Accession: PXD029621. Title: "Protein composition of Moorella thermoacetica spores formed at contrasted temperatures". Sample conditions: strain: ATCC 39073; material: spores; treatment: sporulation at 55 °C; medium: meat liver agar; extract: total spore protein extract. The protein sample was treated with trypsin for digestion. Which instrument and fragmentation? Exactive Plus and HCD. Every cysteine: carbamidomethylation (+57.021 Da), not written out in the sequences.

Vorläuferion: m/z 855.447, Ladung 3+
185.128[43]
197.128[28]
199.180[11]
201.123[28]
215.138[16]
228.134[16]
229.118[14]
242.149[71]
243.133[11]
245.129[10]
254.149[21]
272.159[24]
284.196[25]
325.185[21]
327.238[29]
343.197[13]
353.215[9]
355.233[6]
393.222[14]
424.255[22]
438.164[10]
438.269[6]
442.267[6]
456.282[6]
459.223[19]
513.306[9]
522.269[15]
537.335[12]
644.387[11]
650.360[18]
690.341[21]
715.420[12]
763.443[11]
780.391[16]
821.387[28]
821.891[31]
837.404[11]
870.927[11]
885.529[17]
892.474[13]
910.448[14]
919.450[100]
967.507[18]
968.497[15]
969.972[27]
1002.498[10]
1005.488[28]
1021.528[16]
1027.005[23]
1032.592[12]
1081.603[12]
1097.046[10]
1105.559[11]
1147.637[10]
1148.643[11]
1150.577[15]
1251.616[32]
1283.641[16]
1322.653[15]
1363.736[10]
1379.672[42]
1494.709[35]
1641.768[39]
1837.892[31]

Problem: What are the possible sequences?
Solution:
1. ALGITVATPVFDGATEEEIKEAFR	high, 99%

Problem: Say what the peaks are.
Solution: [(185.13, "b2"), (197.13, "internal PV"), (201.12, "internal TV"), (215.14, "internal IT"), (242.15, "b3"), (243.13, "internal EI"), (254.15, "internal GIT-H2O"), (272.16, "internal GIT"), (284.20, "internal LGI"), (327.24, "a4"), (355.23, "b4"), (393.22, "y3"), (438.27, "b5-H2O"), (442.27, "internal IKEA"), (456.28, "b5"), (459.22, "internal PVFD"), (522.27, "y4"), (537.34, "b6-H2O"), (650.36, "y5"), (690.34, "y12²⁺"), (763.44, "y6"), (821.39, "y14²⁺"), (821.89, "y14²⁺ 13C"), (870.93, "y15²⁺"), (910.45, "y16-H2O²⁺"), (919.45, "y16²⁺"), (969.97, "y17²⁺"), (1005.49, "y18²⁺"), (1021.53, "y8"), (1097.05, "y20-NH3²⁺"), (1105.56, "y20²⁺"), (1150.58, "y9"), (1251.62, "y10"), (1322.65, "y11"), (1379.67, "y12"), (1494.71, "y13"), (1641.77, "y14"), (1837.89, "y16")]